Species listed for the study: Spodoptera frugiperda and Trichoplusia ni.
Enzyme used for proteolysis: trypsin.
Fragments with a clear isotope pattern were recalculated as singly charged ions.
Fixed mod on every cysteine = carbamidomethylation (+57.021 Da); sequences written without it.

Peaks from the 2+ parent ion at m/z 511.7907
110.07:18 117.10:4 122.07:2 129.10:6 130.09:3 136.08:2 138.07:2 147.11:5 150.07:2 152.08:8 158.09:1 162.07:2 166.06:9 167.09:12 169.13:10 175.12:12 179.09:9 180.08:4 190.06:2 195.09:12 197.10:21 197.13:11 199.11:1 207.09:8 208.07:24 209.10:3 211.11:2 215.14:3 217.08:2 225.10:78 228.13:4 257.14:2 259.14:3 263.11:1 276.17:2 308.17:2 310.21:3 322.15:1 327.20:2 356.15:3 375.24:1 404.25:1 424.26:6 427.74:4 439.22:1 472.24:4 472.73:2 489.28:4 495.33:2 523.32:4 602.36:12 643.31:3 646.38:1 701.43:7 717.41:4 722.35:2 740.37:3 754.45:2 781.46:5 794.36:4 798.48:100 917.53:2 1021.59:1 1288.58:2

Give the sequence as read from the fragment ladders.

At charge 2+, a precursor m/z of 511.7907 gives a neutral mass of 1021.567 Da.

y ions read from the C-terminal end; the starting point is water plus a proton (19.018):
y1 175.12: +156.10 = R
y2 276.17: +101.05 = T
y3 375.24: +99.07 = V
y4 489.28: +114.04 = N
y5 602.36: +113.08 = L/I
y6 701.43: +99.07 = V
y7 798.48: +97.05 = P
Difference between MH+ and the last y ion: 224.09 = a gap (could be H + S, in either order)

b ions: N-terminus first, starting mass one proton (1.007):
b2 225.10: +224.09 = a gap (could be H + S, in either order)
b3 322.15: +97.05 = P

From these steps alone: [224.09]PVLNVTR. L = Leu or Ile.

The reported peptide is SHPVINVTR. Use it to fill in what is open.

224.09 = SH (calculated 224.091)
The peptide's calculated mass is 1021.567 Da.

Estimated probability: 99%
Annotated peaks:
H immonium: 110.07
y1-NH3: 158.09
int PV-CO: 169.13
y1: 175.12
a2: 197.10
int PV: 197.13
b2-H2O: 207.09
b2: 225.10
int IN: 228.13
y2-NH3: 259.14
y2: 276.17
int PVI: 310.21
b3: 322.15
int VIN: 327.20
y3: 375.24
int PVIN: 424.26
y4: 489.28
int PVINV: 523.32
y5: 602.36
y6: 701.43
y7-NH3: 781.46
y7: 798.48
y8-H2O: 917.53